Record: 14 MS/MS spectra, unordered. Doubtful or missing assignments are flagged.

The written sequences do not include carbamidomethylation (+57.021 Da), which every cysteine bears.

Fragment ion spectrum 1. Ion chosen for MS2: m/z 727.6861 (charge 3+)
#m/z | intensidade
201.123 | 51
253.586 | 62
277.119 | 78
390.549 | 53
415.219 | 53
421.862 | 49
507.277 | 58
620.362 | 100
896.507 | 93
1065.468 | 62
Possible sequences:
  TTDECIMSTFVYLITTTGK 60%
Precursor neutral mass: 2180.036 Da
Peak identities: y(5) (507.277); y(6) (620.362); y(8) (896.507)

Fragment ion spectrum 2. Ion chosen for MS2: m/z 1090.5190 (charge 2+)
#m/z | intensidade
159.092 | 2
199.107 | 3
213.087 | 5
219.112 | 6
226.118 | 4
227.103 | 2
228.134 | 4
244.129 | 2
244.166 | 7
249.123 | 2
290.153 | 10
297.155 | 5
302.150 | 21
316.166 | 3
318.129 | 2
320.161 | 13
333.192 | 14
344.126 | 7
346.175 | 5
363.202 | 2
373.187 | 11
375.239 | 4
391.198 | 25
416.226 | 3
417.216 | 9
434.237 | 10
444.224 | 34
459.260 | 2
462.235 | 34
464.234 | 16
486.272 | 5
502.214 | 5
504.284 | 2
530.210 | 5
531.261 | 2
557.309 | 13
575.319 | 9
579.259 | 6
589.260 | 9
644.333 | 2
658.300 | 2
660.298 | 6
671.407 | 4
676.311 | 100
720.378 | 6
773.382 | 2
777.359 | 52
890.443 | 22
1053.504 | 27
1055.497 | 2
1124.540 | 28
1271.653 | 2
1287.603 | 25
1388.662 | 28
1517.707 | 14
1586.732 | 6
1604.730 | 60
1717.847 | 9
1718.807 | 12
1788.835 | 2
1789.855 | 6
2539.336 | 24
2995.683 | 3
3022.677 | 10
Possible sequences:
  ATFAAISETYAYLTPDMWK picked at isotope +1 90%
Theoretical neutral mass: 2178.0343 Da
Bonds covered: 15 of 18
Precursor neutral mass: 2179.023 Da (M+1 peak)
Order not shown by the fragments: A1-F3, W18-K19
Peak identities: W immonium (159.092); internal TP (199.107); internal PD (213.087); internal FA (219.112); internal TF (249.123); b(3)-H2O (302.150); y(2)-NH3 (316.166); internal MW (318.129); b(3) (320.161); y(2) (333.192); internal PDM (344.126); a(4) (363.202); b(4)-H2O (373.187); b(4) (391.198); a(5) (434.237); b(5)-H2O (444.224); b(5) (462.235); y(3) (464.234); internal PDMW (530.210); b(6)-H2O (557.309); b(6) (575.319); y(4) (579.259); b(7)-H2O (644.333); y(5)-H2O (658.300); y(5) (676.311); b(8)-H2O (773.382); y(6) (777.359); y(7) (890.443); y(8) (1053.504); b(10) (1055.497); y(9) (1124.540); y(10) (1287.603); y(11) (1388.662); y(12) (1517.707); y(13)-H2O (1586.732); y(13) (1604.730); y(15) (1788.835)

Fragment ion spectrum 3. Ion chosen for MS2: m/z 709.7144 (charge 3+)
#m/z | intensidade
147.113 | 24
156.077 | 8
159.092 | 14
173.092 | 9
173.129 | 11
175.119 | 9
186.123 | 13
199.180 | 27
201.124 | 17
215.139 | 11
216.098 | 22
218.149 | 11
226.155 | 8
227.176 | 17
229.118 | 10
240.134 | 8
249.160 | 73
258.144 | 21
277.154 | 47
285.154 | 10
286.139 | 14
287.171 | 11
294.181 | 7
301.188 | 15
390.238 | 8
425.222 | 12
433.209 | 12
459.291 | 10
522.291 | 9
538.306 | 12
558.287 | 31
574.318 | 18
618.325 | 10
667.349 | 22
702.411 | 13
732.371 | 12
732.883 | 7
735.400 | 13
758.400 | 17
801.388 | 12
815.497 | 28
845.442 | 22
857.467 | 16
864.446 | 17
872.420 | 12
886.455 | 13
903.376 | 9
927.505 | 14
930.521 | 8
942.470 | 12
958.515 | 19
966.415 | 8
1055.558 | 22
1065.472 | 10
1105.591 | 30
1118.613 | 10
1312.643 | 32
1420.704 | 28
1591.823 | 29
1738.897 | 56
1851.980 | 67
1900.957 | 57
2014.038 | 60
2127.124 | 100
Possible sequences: unidentified
Precursor neutral mass: 2126.121 Da

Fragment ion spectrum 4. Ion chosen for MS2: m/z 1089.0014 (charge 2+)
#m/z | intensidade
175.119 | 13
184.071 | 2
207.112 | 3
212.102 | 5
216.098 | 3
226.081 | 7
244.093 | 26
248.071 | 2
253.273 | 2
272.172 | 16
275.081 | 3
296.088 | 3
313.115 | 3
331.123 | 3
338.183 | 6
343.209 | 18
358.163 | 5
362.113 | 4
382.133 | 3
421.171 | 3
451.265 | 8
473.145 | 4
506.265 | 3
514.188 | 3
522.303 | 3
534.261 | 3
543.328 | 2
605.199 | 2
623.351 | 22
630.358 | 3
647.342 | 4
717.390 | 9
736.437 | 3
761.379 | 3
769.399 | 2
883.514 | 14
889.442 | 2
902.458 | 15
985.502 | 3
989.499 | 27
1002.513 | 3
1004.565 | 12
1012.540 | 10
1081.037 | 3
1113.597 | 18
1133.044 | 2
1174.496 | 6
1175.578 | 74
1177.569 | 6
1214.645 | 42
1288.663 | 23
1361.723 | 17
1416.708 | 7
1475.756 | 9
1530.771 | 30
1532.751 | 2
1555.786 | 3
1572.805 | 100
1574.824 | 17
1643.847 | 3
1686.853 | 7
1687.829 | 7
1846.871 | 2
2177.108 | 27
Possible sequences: no confident match
Precursor neutral mass: 2175.988 Da

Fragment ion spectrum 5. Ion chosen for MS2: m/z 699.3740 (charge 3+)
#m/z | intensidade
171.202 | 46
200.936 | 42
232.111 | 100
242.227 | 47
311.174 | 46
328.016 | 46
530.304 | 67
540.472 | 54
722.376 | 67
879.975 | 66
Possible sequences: none found
Precursor neutral mass: 2095.100 Da

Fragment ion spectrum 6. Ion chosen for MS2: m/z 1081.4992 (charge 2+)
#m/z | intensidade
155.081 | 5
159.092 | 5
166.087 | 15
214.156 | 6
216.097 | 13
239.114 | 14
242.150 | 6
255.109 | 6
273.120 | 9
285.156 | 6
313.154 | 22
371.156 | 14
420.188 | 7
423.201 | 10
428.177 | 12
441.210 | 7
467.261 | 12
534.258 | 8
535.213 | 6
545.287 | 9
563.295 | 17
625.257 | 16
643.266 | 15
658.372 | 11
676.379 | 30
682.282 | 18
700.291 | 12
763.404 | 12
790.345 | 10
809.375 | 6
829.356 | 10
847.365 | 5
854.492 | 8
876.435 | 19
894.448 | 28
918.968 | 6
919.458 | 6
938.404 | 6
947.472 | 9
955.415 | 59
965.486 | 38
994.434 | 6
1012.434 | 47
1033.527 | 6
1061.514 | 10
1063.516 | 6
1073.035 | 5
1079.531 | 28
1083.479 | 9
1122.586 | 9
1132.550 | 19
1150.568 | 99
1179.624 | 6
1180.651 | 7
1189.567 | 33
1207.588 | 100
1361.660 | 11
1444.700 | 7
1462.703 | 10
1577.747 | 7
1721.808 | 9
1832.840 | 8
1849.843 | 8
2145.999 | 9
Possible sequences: no peptide assigned
Precursor neutral mass: 2160.984 Da

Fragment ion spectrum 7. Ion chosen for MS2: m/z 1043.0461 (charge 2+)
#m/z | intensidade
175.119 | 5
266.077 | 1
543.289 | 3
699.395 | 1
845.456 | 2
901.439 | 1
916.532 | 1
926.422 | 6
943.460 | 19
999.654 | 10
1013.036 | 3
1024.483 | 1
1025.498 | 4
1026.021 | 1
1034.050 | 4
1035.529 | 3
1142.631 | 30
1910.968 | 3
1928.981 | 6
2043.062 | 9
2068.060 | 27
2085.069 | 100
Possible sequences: none found
Precursor neutral mass: 2084.078 Da

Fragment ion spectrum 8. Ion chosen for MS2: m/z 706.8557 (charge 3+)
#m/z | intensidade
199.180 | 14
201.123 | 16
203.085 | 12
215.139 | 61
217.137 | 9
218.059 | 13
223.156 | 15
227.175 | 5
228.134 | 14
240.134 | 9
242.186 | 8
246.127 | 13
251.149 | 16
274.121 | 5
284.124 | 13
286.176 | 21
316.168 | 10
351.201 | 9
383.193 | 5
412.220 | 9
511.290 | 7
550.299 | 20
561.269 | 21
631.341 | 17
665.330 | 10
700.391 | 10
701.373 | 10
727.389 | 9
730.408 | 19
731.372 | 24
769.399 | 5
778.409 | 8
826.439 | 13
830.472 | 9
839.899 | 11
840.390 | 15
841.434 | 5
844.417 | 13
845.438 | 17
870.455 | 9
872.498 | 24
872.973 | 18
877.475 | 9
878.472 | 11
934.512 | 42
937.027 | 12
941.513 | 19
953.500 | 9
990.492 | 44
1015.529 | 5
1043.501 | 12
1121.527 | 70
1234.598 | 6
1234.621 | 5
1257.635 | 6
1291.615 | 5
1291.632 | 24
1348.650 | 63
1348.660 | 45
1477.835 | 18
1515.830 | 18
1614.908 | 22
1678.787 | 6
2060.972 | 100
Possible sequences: no confident match
Precursor neutral mass: 2117.545 Da

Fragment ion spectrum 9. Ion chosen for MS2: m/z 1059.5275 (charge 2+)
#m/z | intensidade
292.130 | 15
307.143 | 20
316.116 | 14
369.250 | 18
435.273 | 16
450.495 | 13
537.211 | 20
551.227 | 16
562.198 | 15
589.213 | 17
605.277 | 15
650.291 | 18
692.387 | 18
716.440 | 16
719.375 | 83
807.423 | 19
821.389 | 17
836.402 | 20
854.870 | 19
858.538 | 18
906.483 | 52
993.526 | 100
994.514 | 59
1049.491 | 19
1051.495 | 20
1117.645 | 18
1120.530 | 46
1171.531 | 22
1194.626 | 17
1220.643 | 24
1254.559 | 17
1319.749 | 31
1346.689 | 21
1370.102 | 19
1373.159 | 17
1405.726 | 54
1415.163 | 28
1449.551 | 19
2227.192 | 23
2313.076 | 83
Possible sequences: unassigned
Precursor neutral mass: 2117.040 Da

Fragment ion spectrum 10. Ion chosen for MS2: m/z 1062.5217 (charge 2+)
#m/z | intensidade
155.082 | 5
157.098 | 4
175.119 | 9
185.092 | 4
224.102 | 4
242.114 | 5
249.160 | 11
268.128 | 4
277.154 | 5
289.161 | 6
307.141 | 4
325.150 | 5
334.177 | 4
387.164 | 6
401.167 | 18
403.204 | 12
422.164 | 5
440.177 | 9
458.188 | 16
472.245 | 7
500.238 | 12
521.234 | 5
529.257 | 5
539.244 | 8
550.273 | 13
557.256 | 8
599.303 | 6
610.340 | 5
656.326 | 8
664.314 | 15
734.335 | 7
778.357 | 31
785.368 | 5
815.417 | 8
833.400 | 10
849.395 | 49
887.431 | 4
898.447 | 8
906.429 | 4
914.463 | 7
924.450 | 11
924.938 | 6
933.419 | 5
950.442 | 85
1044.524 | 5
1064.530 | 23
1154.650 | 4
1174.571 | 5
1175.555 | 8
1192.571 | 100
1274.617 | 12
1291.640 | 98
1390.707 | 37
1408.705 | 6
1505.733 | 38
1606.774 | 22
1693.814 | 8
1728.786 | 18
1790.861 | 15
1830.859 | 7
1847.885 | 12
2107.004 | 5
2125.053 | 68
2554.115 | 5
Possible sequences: no confident match
Precursor neutral mass: 2123.029 Da

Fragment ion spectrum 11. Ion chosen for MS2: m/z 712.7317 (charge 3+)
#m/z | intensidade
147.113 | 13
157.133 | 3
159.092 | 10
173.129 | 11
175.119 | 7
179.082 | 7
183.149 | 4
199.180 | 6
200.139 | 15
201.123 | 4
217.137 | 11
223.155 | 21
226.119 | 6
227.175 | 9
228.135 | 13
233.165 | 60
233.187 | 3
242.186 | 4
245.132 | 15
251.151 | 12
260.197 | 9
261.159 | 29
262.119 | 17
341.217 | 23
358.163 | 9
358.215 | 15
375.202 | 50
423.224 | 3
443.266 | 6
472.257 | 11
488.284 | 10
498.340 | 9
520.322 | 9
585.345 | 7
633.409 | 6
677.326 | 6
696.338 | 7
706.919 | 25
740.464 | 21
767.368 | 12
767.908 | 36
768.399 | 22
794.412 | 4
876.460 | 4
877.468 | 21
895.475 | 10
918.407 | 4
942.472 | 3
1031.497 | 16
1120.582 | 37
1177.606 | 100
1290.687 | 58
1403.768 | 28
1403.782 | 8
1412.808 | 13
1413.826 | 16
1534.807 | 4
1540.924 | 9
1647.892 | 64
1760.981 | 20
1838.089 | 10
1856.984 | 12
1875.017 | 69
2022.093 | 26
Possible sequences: unknown
Precursor neutral mass: 2135.173 Da

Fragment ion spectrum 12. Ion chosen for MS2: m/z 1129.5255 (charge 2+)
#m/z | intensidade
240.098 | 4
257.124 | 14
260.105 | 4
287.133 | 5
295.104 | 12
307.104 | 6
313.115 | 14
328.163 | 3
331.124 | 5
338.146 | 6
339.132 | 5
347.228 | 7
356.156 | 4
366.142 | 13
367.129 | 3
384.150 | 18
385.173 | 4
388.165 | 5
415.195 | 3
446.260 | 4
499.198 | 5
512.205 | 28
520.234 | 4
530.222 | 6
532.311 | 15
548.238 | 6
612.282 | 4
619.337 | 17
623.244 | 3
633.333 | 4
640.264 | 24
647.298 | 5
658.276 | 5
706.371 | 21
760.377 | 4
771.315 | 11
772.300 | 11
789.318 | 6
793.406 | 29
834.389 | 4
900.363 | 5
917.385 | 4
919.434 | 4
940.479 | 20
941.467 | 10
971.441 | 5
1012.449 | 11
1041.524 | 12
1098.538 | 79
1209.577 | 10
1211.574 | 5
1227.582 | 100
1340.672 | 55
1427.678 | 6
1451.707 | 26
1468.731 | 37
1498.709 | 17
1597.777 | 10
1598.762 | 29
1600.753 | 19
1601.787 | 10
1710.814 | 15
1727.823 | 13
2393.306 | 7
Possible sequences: unassigned
Precursor neutral mass: 2257.036 Da

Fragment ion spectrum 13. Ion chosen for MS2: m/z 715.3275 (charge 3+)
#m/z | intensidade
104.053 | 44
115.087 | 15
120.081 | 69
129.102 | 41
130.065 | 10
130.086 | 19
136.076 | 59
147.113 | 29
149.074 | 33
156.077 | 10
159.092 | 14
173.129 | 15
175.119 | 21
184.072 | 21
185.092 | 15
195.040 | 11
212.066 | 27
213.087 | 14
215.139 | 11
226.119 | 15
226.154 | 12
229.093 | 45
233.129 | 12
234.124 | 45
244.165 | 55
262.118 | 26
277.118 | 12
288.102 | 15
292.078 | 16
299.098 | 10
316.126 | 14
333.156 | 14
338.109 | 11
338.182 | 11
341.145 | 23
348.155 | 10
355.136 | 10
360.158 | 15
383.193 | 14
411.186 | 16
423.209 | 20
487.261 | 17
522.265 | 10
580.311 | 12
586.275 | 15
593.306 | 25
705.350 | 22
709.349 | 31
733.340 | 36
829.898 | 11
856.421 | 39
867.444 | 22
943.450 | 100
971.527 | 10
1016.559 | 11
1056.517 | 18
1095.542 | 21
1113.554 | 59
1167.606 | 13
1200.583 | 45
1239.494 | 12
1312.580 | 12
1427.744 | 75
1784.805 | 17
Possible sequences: no reliable match
Precursor neutral mass: 2142.961 Da

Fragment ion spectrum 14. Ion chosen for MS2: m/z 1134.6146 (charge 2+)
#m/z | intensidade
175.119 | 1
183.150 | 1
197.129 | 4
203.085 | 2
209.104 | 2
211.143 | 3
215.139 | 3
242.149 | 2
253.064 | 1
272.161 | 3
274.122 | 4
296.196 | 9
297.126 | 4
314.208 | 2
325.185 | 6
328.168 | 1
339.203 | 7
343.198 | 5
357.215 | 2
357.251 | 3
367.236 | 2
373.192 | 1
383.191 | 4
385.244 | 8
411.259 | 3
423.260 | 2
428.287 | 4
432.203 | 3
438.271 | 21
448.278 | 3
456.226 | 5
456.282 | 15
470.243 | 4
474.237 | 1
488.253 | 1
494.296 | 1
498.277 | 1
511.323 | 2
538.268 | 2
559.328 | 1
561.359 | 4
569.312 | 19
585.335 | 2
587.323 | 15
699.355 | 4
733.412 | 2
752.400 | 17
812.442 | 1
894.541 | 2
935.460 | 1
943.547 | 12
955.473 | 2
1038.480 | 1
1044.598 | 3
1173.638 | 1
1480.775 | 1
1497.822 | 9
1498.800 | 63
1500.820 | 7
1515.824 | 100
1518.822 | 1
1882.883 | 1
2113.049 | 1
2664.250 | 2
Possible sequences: not identified
Precursor neutral mass: 2267.215 Da

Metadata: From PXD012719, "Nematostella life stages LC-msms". The sample was sourced from Nematostella vectensis. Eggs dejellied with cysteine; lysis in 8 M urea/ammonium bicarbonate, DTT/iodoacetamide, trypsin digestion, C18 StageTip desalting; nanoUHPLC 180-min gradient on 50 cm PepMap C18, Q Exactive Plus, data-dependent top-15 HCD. Protein cleavage by trypsin. Processing: isotope clusters collapsed and converted to charge 1; other peaks left as measured.